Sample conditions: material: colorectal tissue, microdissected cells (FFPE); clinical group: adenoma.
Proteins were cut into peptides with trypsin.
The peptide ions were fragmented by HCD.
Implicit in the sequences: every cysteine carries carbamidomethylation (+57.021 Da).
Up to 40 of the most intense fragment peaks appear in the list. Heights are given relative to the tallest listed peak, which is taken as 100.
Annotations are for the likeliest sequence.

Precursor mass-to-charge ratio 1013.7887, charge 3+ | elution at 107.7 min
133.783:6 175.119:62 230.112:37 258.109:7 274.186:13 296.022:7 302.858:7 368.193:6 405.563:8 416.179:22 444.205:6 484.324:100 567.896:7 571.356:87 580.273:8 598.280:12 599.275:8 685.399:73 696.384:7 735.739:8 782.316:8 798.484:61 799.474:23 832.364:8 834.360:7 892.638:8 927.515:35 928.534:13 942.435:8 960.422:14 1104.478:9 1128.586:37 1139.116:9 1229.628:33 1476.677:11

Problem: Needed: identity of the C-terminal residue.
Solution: The residue is arginine (R).

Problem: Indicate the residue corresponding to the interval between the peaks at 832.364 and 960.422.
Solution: A gap of 128.058 fits glutamine (Q), residue mass 128.059.

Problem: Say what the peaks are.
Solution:
y1 +R: 175.119
y2 +V: 274.186
y4 +PL: 484.324
y5 +S: 571.356
y6 +N: 685.399
y7 +L: 798.484
y8 +E: 927.515
y10 +NS: 1128.586
y11 +T: 1229.628
b2 +TQ: 230.112
b4 +GE: 416.179
b8: 832.364
b9 +Q: 960.422
b11 +GS: 1104.478
b6-H2O: 598.280
b6-NH3: 599.275
int(EQ): 258.109
int(NSEL): 444.205

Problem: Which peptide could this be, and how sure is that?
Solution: TQGESISEQGSTDNESCTNSELNSPLVR - 99%

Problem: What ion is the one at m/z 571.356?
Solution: Ion: y5. m/z: 571.356. Corresponds to the last 5 residues (SPLVR), charge 1+.

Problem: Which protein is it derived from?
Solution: Dual E2 ubiquitin-conjugating enzyme/E3 ubiquitin-protein ligase BIRC6 (BIRC6, Q9NR09), residues 597 to 624.

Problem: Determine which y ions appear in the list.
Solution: y1, y2, y4, y5, y6, y7, y8, y10 and y11.